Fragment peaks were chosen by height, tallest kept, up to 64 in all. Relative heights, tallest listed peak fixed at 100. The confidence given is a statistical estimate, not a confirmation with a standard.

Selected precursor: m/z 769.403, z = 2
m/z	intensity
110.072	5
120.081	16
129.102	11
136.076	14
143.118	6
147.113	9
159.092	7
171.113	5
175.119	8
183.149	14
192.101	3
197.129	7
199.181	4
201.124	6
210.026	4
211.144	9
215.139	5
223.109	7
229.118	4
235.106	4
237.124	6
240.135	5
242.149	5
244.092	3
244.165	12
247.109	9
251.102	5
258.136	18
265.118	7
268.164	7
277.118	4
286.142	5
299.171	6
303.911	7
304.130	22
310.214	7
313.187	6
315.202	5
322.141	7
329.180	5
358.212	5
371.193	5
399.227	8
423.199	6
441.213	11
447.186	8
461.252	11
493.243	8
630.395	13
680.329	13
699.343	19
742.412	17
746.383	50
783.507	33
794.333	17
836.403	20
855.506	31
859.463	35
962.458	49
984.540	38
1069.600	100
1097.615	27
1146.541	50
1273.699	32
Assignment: YTGFPILGVEWQK, probability 99%
Mods: none
Chemical formula: C75H108N16O19
Monoisotopic mass: 1536.7977 Da
Bonds covered: 7 of 12
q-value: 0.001
From protein: Protease Do-like PDZ domain-containing protein (PPAR00522_LOCUS5740, A0A7S0YCR3)
Neutral mass: 1536.791 Da
Residues the ladder does not order: Y1-T2, P5-I6, G8-E10, W11-Q12
Peaks accounted for: y1 +K (147.113) | y3 +WQ (461.252) | y6 +GVE (746.383) | y7 +L (859.463) | y9 +PI (1069.600) | y11 +GF (1273.699) | b2 +YT (265.118) | b3 +G (322.141) | y1-H2O (129.102) | b2-H2O (247.109) | b3-H2O (304.130) | a2 (237.124) | int. GVE (286.142) | int. FPI (358.212) | int. LGVE (399.227) | immonium F (120.081) | immonium Y (136.076) | immonium W (159.092)

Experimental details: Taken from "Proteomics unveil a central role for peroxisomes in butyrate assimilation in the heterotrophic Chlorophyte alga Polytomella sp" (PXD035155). organism=Polytomella sp. SAG 198.80. The study asks which metabolic pathways let the non-photosynthetic green alga Polytomella sp. assimilate butyrate, a volatile fatty acid found in dark fermentation effluents. Cells were grown on acetate or butyrate at 1 gC/L, sampled in exponential phase and compared by label-free quantitative proteomics, with three biological replicates per carbon source. Sample details: strain: SAG 198.80; material: cells; medium: HBP medium with butyrate (1 gC/L); time: exponential growth phase. For digestion, trypsin was used. Instrument = Q Exactive HF.